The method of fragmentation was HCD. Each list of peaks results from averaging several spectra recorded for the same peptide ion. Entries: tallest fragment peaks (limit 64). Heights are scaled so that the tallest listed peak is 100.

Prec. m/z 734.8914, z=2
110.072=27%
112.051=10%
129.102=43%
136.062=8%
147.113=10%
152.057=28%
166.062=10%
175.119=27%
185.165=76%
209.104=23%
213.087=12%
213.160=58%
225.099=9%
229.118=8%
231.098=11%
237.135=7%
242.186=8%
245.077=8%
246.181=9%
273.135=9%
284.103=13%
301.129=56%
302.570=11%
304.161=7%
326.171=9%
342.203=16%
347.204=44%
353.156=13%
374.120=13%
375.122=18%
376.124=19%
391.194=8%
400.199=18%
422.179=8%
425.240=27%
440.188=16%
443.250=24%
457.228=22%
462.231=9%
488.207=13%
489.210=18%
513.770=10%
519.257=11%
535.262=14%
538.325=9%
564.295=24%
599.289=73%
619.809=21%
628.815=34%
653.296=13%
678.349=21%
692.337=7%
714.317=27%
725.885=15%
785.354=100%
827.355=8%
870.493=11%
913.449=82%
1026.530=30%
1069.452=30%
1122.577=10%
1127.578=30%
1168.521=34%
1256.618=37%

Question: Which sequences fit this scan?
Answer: LVETLKADHDATR, probability 99%

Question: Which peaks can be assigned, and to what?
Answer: 110.072: immonium H, 175.119: y1, 185.165: a2, 213.087: internal ET-H2O, 213.160: b2, 229.118: internal VE, 231.098: internal ET, 242.186: internal LK, 342.203: b3, 347.204: y3, 425.240: b4-H2O, 443.250: b4, 457.228: y8^2, 462.231: y4, 513.770: y9^2, 538.325: b5-H2O, 564.295: y10^2, 599.289: y5, 619.809: y11-H2O^2, 628.815: y11^2, 678.349: y12^2, 714.317: y6, 725.885: parent-H2O^2, 785.354: y7, 870.493: b8, 913.449: y8, 1026.530: y9, 1122.577: b10, 1127.578: y10, 1256.618: y11

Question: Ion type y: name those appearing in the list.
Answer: y1, y3, y4, y5, y6, y7, y8, y9, y10, y11 and y12.

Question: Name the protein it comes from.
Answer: 2',3'-cyclic-nucleotide 2'-phosphodiesterase/3'-nucleotidase (cpdB, P08331), residues 337 to 349.

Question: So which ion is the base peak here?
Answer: The annotation at m/z 785.354 is y7, which stands for the last 7 residues (ADHDATR), charge 1+.